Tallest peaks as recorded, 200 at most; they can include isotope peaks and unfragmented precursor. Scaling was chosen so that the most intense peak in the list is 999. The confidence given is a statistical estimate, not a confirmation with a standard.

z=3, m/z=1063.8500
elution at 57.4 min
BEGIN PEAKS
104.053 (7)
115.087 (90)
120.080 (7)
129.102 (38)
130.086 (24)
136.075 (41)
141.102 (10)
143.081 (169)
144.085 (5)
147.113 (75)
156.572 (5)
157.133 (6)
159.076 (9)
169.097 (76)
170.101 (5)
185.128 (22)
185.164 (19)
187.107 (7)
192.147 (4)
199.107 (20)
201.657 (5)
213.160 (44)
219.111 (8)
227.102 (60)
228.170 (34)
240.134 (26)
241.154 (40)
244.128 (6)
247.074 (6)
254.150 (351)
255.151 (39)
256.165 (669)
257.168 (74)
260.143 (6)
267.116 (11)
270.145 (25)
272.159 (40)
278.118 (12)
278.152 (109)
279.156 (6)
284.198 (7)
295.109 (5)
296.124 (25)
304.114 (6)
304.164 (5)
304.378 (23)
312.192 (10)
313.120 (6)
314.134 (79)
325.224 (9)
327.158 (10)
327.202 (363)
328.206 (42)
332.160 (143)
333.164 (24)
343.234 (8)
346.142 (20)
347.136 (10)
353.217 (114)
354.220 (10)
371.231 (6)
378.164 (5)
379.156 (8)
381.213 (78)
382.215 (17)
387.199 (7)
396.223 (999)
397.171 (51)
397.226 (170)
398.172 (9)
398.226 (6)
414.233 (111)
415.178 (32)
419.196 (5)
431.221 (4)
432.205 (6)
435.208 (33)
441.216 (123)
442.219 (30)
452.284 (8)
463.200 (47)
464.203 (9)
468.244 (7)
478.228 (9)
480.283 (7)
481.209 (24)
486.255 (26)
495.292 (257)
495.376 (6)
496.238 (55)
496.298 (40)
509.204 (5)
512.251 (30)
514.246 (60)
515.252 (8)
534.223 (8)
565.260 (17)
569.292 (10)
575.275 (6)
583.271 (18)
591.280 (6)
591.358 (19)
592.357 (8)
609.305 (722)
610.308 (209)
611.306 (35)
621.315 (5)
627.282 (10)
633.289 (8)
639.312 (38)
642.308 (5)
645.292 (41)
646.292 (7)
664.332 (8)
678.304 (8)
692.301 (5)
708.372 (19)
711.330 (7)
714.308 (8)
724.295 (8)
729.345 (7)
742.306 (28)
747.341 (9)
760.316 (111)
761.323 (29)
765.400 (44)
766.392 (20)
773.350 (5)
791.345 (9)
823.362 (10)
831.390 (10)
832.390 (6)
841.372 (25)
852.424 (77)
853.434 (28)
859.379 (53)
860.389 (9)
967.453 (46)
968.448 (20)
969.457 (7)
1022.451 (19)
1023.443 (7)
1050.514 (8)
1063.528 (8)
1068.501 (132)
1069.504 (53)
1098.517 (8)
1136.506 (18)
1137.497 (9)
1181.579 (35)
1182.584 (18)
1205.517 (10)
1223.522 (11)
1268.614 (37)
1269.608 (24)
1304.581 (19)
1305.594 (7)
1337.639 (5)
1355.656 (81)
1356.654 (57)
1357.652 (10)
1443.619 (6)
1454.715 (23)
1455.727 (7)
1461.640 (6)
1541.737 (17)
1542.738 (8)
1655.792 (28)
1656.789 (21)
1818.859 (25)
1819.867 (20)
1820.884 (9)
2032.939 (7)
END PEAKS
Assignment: (+43.01)-VIASVPESTVMDVYNSVSSITDSGVPAYMK
ID confidence: 0.90
Alternative assignments: -
Modifications: carbamylation on the N-terminus | Molecular formula: C138H221N33O49S2 | Precursor error: +0.8 ppm | Explained intensity: 82% | Neutral mass: 3188.528 Da
Fragment ions:
147.113 → y1
278.152 → y2
441.216 → y3
512.251 → y4
609.305 → y5
708.372 → y6
765.400 → y7
852.424 → y8
967.453 → y9
1068.501 → y10
1181.579 → y11
1268.614 → y12
1355.656 → y13
1454.715 → y14
1541.737 → y15
1655.792 → y16
1818.859 → y17
2032.939 → y19
143.081 → b1
256.165 → b2
327.202 → b3
414.233 → b4
129.102 → y1-H2O
130.086 → y1-NH3
260.143 → y2-H2O
1337.639 → y13-H2O
396.223 → b4-H2O
495.292 → b5-H2O
115.087 → a1
228.170 → a2
141.102 → internal PA-CO
157.133 → internal IA-CO
159.076 → internal AS
169.097 → internal PA
185.128 → internal IA
187.107 → internal SV
199.107 → internal PE-CO
227.102 → internal PE
244.128 → internal SGV
247.074 → internal MD
254.150 → internal GVP
267.116 → internal YM-CO
272.159 → internal IAS
295.109 → internal YM
296.124 → internal PES-H2O
304.114 → internal TDS
314.134 → internal PES
332.160 → internal PAY
346.142 → internal VMD
371.231 → internal IASV
378.164 → internal DVY
415.178 → internal PEST
419.196 → internal STVM
463.200 → internal PAYM
509.204 → internal MDVY
514.246 → internal PESTV
645.292 → internal PESTVM
104.053 → imm M
136.075 → imm Y
144.085 → b1 M+1
170.101 → internal PA M+1
255.151 → internal GVP M+1
257.168 → b2 M+1
279.156 → y2 M+1
328.206 → b3 M+1
333.164 → internal PAY M+1
397.226 → b4-H2O M+1
398.226 → b4-H2O M+2
442.219 → y3 M+1
464.203 → internal PAYM M+1
496.298 → b5-H2O M+1
515.252 → internal PESTV M+1
610.308 → y5 M+1
611.306 → y5 M+2
646.292 → internal PESTVM M+1
853.434 → y8 M+1
968.448 → y9 M+1
969.457 → y9 M+2
1069.504 → y10 M+1
1182.584 → y11 M+1
1269.608 → y12 M+1
1356.654 → y13 M+1
1357.652 → y13 M+2
1455.727 → y14 M+1
1542.738 → y15 M+1
1656.789 → y16 M+1
1819.867 → y17 M+1
1820.884 → y17 M+2

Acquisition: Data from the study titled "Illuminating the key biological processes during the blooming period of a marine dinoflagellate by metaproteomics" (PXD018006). Sample organism: Prorocentrum donghaiense. Conditions of this sample: material: cells (field phytoplankton); setting: coastal sea, dinoflagellate bloom area; extract: tryptic peptides, high-pH reversed-phase fraction. Digestion: trypsin. Fragment spectra were generated by HCD and measured on Q Exactive HF.